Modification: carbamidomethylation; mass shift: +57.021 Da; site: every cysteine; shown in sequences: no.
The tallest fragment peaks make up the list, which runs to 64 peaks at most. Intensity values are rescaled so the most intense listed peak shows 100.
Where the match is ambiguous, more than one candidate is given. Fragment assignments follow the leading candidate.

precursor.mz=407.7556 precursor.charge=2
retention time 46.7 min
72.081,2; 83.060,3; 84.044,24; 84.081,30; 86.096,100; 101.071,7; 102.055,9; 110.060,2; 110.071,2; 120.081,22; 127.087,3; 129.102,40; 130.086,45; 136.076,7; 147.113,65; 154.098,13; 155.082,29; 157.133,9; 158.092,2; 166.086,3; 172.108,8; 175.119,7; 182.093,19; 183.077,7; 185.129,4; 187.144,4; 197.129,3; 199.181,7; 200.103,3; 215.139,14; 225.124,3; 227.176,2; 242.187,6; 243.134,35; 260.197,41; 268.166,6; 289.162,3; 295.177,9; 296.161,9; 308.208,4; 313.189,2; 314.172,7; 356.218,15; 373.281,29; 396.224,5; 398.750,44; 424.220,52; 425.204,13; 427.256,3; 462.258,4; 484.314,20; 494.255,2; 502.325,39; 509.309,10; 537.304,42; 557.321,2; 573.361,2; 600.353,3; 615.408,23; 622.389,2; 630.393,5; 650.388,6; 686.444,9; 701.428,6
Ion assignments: y1+ 147.113, y2+ 260.197, y3+ 373.281, y4+ 502.325, y5+ 615.408, y5++ 308.208, y6+ 686.444, b2+ 200.103, b3+ 313.189, y1-H2O+ 129.102, y1-NH3+ 130.086, y2-H2O+ 242.187, y4-H2O+ 484.314, b2-H2O+ 182.093, b2-NH3+ 183.077, b3-H2O+ 295.177, b3-NH3+ 296.161, b4-H2O+ 424.220, b4-NH3+ 425.204, b5-H2O+ 537.304, b6-H2O+ 650.388, a1+ 101.071, a2+ 172.108, parent-H2O++ 398.750, internal AL-CO 157.133, internal AL 185.129, internal LL-CO 199.181, internal LE-CO 215.139, internal LE-H2O 225.124, internal LL 227.176, internal LE 243.134, internal ALE 314.172, internal LEL 356.218, internal ALEL 427.256, immonium E-H2O 84.044, immonium K-NH3 84.081, immonium L/I 86.096, immonium E 102.055
Match: QALELLK
Conf.: 0.99
PTMs: none | Formula: C37H67N9O11 | Calculated monoisotopic mass: 813.4960 Da | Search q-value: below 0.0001 | Residues the ladder does not order: none

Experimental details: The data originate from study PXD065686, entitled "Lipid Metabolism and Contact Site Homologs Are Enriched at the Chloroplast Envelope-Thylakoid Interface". This one is from Lathyrus oleraceus. Recorded for this sample: material: chloroplast membrane fraction; extract: sucrose gradient membrane fraction, in-gel tryptic digest. Proteins were subjected to digestion with trypsin. Instrument | Orbitrap Eclipse.